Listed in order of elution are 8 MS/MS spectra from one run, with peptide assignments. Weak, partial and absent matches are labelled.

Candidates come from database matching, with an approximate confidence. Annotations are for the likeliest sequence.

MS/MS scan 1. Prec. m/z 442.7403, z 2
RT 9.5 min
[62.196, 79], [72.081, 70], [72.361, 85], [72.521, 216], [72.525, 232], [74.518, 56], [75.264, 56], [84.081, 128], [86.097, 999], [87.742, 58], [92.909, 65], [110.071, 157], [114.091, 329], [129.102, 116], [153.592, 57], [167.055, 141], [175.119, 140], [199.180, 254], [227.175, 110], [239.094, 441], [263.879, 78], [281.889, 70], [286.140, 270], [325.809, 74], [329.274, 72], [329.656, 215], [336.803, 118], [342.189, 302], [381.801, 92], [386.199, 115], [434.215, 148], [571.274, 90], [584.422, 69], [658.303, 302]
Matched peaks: 175.119: y1, 434.215: y3, 571.274: y4, 286.140: y4^2, 658.303: y5, 329.656: y5^2, 386.199: y6^2, 227.175: b2, 199.180: a2, 86.097: immonium L/I, 110.071: immonium H
Call: ILSHQMR
ID confidence: 0.99
Intensity explained: 48%
Residues the ladder does not order: Q5-M6

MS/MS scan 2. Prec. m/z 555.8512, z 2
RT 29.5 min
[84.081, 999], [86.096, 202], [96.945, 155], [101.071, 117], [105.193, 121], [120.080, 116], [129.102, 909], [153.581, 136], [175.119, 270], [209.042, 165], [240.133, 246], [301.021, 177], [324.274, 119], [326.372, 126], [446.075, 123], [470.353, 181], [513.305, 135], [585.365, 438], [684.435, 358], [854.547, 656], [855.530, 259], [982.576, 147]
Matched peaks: 175.119: y1, 585.365: y5, 684.435: y6, 854.547: y8, 240.133: b2-NH3, 84.081: immonium K-NH3, 86.096: immonium L/I, 101.071: immonium Q
Call: KQGIVPITVR
ID confidence: 0.90
Intensity explained: 53%
Residues the ladder does not order: K1-Q2, G3-I4, P6-V9

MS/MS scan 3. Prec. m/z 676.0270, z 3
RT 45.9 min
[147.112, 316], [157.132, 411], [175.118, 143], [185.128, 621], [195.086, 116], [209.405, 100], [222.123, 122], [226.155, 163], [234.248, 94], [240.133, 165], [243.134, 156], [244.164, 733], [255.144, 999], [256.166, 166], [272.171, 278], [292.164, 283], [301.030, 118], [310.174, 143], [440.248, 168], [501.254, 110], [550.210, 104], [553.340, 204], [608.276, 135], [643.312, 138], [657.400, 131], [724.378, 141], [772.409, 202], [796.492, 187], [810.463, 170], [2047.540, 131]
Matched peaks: 147.112: y1, 244.164: y5^2, 772.409: y15^2, 185.128: b2, 256.166: b3, 157.132: a2
Call: ALALNPGHADTHNNLGVALK
ID confidence: 0.90
Intensity explained: 35%
Residues the ladder does not order: A1-L2, L4-N5, P6-L15, G16-L19

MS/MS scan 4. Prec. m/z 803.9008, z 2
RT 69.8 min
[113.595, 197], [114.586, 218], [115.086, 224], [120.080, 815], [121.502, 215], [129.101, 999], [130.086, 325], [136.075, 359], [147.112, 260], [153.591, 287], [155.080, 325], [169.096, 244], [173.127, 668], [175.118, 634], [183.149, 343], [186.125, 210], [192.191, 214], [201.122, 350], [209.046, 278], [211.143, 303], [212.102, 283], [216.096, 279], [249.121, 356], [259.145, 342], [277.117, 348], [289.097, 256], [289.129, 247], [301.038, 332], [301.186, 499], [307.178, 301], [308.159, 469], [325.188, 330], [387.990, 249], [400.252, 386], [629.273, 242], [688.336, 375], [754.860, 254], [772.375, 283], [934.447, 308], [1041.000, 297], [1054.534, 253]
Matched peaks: 147.112: y1, 301.186: y3, 400.252: y4, 212.102: b2, 325.188: b3, 129.101: y1-H2O, 130.086: y1-NH3, 307.178: b3-H2O, 308.159: b3-NH3, 120.080: immonium F, 136.075: immonium Y
Call: NPLQGYC(cam)QFVVGPK
ID confidence: 0.90
Intensity explained: 36%
Residues the ladder does not order: N1-P2, Q4-V10, G12-P13

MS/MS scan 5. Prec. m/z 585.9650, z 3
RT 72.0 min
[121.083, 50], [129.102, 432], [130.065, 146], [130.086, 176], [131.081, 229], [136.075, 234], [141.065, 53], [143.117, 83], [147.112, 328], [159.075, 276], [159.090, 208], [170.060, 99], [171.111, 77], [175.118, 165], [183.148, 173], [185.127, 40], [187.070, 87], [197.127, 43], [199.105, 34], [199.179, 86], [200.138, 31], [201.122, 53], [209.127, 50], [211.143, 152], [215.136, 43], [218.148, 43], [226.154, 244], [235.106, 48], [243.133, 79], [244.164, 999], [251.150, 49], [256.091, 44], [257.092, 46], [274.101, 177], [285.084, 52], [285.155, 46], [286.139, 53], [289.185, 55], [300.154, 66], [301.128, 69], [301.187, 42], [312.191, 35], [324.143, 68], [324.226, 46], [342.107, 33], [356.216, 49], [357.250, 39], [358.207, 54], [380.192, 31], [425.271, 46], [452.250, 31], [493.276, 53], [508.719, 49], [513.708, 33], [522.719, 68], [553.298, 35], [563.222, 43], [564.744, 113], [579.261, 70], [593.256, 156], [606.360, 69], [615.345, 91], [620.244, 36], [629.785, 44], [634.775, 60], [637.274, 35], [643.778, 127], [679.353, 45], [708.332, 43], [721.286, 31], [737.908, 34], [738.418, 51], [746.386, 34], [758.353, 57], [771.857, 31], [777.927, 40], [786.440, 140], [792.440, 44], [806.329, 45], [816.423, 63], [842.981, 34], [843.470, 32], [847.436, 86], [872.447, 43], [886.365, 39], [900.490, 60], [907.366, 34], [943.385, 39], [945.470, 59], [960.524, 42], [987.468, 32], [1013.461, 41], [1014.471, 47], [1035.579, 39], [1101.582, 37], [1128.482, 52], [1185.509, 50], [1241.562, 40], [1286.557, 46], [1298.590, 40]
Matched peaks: 147.112: y1, 244.164: y2, 357.250: y3, 425.271: y7^2, 1035.579: y8, 159.075: b2, 274.101: b3, 721.286: b6, 907.366: b7, 522.719: b8^2, 579.261: b9^2, 1286.557: b10, 643.778: b10^2, 129.102: y1-H2O, 130.086: y1-NH3, 226.154: y2-H2O, 141.065: b2-H2O, 256.091: b3-H2O, 513.708: b8-H2O^2, 634.775: b10-H2O^2, 131.081: a2, 324.226: internal IIP, 356.216: internal LEI, 380.192: internal HLE, 493.276: internal HLEI, 563.222: internal DFYH, 136.075: immonium Y, 159.090: immonium W
Call: TGDFYHWHLEIIPK
ID confidence: 0.99
Intensity explained: 49%
Residues the ladder does not order: T1-G2, F4-H6

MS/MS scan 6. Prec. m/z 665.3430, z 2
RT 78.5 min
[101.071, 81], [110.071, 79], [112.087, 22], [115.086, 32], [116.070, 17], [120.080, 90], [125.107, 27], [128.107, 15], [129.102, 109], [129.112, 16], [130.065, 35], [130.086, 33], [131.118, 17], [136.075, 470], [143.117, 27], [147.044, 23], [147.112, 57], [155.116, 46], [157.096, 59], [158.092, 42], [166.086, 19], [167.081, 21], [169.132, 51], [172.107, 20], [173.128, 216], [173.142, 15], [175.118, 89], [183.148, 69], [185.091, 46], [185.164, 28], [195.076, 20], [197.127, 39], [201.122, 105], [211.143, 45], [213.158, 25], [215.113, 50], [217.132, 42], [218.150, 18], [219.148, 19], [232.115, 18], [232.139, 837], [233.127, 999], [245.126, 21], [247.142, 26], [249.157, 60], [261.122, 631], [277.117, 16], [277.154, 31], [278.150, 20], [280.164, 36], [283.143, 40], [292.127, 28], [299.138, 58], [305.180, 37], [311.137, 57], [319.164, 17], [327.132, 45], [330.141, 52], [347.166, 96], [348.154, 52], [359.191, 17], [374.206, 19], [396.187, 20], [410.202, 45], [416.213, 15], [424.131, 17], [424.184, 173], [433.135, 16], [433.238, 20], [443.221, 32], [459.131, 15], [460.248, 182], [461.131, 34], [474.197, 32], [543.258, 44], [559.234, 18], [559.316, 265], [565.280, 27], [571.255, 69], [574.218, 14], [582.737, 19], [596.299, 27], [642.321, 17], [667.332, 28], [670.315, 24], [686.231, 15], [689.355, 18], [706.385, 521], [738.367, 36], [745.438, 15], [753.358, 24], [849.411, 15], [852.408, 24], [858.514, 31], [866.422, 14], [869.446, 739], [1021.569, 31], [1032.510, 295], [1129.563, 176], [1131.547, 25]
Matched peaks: 175.118: y1, 232.139: y2, 347.166: y3, 460.248: y4, 559.316: y5, 280.164: y5^2, 706.385: y6, 869.446: y7, 1032.510: y8, 1129.563: y9, 565.280: y9^2, 201.122: b2, 158.092: y1-NH3, 215.113: y2-NH3, 330.141: y3-NH3, 689.355: y6-NH3, 753.358: b6-H2O, 173.128: a2, 157.096: internal SP-CO, 167.081: internal SP-H2O, 185.091: internal SP, 185.164: internal VL-CO, 213.158: internal VL, 219.148: internal FV-CO, 233.127: internal PY-CO, 247.142: internal FV, 261.122: internal PY, 283.143: internal YF-CO, 299.138: internal YY-CO, 311.137: internal YF, 327.132: internal YY, 348.154: internal SPY, 410.202: internal YFV, 424.184: internal PYY, 474.197: internal YYF, 571.255: internal PYYF, 112.087: immonium R-NH3, 120.080: immonium F, 129.112: immonium R, 136.075: immonium Y
Call: LSPYYFVLDGR
ID confidence: 0.99
Intensity explained: 79%
Residues the ladder does not order: L1-S2

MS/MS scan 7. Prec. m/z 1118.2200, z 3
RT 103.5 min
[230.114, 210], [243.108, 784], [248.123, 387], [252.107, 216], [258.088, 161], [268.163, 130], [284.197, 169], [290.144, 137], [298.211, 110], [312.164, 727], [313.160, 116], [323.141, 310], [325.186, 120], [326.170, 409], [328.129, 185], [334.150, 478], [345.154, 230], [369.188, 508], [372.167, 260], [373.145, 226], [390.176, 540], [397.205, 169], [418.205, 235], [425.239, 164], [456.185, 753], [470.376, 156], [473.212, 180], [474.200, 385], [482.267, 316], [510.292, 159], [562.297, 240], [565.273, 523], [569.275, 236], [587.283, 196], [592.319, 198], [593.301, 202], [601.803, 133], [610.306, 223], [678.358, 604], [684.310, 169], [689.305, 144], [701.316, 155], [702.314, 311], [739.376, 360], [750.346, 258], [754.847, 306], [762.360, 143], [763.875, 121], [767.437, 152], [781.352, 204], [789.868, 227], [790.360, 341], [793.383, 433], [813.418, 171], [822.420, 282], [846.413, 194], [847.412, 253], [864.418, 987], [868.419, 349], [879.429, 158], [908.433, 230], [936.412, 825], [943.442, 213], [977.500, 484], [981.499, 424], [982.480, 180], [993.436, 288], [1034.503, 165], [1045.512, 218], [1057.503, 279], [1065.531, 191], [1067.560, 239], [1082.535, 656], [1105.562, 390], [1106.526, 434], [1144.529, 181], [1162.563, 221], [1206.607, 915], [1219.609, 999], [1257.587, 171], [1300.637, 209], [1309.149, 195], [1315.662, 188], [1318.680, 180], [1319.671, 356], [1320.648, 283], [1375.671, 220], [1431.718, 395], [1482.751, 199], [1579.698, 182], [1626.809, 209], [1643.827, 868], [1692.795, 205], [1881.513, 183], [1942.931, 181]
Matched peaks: 312.164: y3, 369.188: y4, 482.267: y5, 739.376: y7, 868.419: y8, 981.499: y9, 1082.535: y10, 1219.609: y11, 610.306: y11^2, 1318.680: y12, 1643.827: y15, 822.420: y15^2, 1431.718: y26^2, 243.108: b2, 390.176: b3, 593.301: y6-NH3, 1065.531: y10-NH3, 601.803: y11-NH3^2, 1626.809: y15-NH3, 813.418: y15-H2O^2, 1309.149: y24-NH3^2, 372.167: b3-H2O, 373.145: b3-NH3, 473.212: b4-H2O, 474.200: b4-NH3, 587.283: b5-NH3, 701.316: b6-H2O, 702.314: b6-NH3, 943.442: b8-NH3, 1057.503: b9-H2O, 1257.587: b11-NH3, 754.847: b13-NH3^2, 1579.698: b14-NH3, 789.868: b14-H2O^2, 790.360: b14-NH3^2, 1692.795: b15-NH3, 846.413: b15-H2O^2, 252.107: internal HN, 326.170: internal LPD, 397.205: internal ALPD, 425.239: internal PDIV, 562.297: internal PDIVH
Call: QNFTLDQLDQAHNALPDIVHTLEEQLGHGV
ID confidence: 0.90
Intensity explained: 47%
Residues the ladder does not order: Q1-N2, L5-L15, P16-I18, E24-Q25, H28-V30

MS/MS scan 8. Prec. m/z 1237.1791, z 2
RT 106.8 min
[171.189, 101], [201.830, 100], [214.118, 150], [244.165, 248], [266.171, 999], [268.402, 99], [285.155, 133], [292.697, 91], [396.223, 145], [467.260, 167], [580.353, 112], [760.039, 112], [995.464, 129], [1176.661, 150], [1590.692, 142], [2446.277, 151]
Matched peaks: 244.165: y2, 1176.661: y10, 214.118: b3, 285.155: b4, 580.353: b7-H2O
Call: AAAALTVIGDTAIEPLIAFLYDPK
ID confidence: 0.60

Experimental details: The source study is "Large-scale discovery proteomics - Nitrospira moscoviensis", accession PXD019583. Taxonomy: Nitrospira moscoviensis. Sample conditions: run type: fraction series; strain: M-1; genome: NZ_CP011801.1; material: cells; medium: NOB mineral salts medium with nitrite; setting: membrane bioreactor, steady state; extract: soluble protein fraction, high pH reversed-phase fractionated; fraction: high pH fraction 6. Digestion was done with trypsin. MS used: Q Exactive.